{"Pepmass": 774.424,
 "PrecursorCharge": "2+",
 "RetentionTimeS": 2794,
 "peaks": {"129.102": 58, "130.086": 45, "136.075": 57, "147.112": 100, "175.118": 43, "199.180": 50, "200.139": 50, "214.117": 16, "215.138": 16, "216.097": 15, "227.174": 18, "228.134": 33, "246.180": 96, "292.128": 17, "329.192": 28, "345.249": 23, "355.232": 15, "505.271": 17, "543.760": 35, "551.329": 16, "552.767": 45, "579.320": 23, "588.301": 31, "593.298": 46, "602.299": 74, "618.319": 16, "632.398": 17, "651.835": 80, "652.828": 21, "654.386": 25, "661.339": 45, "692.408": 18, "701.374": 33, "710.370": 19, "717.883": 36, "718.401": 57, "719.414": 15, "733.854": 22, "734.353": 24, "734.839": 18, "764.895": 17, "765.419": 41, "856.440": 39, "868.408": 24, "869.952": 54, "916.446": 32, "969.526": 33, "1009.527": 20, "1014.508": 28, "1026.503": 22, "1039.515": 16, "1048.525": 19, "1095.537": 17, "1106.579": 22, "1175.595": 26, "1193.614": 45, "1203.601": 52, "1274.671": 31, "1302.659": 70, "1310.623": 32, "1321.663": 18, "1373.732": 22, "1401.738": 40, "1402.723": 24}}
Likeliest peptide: ILQSHISDTSVVVK and a sodium ion in place of a proton (+21.982 Da), position not fixed by the fragments (high)
Neutral mass: 1546.833 Da
Matched peaks: 147.112 [y(1)] | 246.180 [y(2)] | 345.249 [y(3)] | 632.398 [y(6)] | 856.440 [y(8)] | 969.526 [y(9)] | 1106.579 [y(10)] | 1193.614 [y(11)] | 1321.663 [y(12)] | 661.339 [y(12) 2+] | 717.883 [y(13) 2+] | 227.174 [b(2)] | 355.232 [b(3)] | 579.320 [b(5)] | 692.408 [b(6)] | 916.446 [b(8)] | 552.767 [b(10) 2+] | 1203.601 [b(11)] | 602.299 [b(11) 2+] | 1302.659 [b(12)] | 651.835 [b(12) 2+] | 1401.738 [b(13)] | 701.374 [b(13) 2+] | 129.102 [y(1)-H2O] | 130.086 [y(1)-NH3] | 1175.595 [y(11)-H2O] | 588.301 [y(11)-H2O 2+] | 652.828 [y(12)-NH3 2+] | 543.760 [b(10)-H2O 2+] | 593.298 [b(11)-H2O 2+] | 199.180 [a(2)] | 551.329 [a(5)] | 1274.671 [a(12)] | 1373.732 [a(13)] | 765.419 [precursor-H2O 2+] | 216.097 [QS internal]

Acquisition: Source species: Homo sapiens. Proteins were proteolysed with trypsin. MS/MS on Q Exactive, fragmentation by HCD.